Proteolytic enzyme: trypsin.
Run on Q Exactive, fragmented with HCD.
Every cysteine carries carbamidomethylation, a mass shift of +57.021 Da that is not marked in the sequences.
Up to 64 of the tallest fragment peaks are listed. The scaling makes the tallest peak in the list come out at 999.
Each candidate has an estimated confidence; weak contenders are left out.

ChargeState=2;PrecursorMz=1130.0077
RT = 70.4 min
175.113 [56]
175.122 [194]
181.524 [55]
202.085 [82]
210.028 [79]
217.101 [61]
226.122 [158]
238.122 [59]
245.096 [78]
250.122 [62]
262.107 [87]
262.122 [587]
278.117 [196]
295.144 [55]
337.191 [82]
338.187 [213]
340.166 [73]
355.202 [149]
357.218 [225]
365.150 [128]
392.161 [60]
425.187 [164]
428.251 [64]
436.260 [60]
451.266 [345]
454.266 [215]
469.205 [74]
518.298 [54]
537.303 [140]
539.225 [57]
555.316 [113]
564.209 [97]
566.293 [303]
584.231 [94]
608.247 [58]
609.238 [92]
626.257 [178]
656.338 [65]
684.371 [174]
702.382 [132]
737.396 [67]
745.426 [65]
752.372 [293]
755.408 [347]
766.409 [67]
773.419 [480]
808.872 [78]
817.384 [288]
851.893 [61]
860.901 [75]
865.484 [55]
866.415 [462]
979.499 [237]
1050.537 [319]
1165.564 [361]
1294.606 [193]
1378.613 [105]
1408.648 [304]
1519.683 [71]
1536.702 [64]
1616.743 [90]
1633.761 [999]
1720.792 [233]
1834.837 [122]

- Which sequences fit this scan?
  FNYNSPQNEDALNWDLYR (99%)

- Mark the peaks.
  175.122: y1, 451.266: y3, 566.293: y4, 752.372: y5, 866.415: y6, 979.499: y7, 1050.537: y8, 1165.564: y9, 1294.606: y10, 1408.648: y11, 1536.702: y12, 1633.761: y13, 817.384: y13++, 1720.792: y14, 860.901: y14++, 1834.837: y15, 425.187: b3, 539.225: b4, 626.257: b5, 1519.683: y12-NH3, 1616.743: y13-NH3, 808.872: y13-NH3++, 851.893: y14-H2O++, 608.247: b5-H2O, 469.205: internal PQNE, 584.231: internal PQNED

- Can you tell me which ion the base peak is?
  m/z 1633.761: y13, the last 13 residues (PQNEDALNWDLYR), charge 1+.

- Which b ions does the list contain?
  b3, b4 and b5.

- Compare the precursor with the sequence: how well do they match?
  By calculation the m/z is 1130.0087, which means an error of -0.9 ppm.

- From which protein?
  Uncharacterized protein (PLOB_00048455, A0ABN8PX09), residues 91 to 108; it is shared, with other genes numbering 2.